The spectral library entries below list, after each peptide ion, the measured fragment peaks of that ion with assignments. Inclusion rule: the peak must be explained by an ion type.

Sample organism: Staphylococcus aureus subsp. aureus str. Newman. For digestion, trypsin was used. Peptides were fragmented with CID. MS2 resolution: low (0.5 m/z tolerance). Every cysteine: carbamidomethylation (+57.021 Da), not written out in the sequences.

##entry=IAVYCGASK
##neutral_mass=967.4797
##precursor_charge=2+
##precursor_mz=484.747
ProductMz  rel. int.  annotation
157.1  73  a2
185.1  255  b2
284.3  99  b3
362.2  38  y4
392.6  223  y7^2
447.4  27  b4
475.5  285  prec-H2O^2
522.4  127  y5
685.4  604  y6
735.5  30  b7
784.4  999  y7
785.3  43  y7 M+1
855.5  145  y8
Chance of being right: 99%

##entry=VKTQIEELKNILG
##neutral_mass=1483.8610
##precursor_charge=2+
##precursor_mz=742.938
ProductMz  rel. int.  annotation
544.4  75  y5
570.4  69  b5
592.5  95  b10^2
649.0  595  b11^2
705.5  999  b12^2
828.5  62  b7
915.4  93  y8
941.6  169  b8
1028.7  82  y9
1069.6  142  b9
1257.8  92  y11
Chance of being right: 99%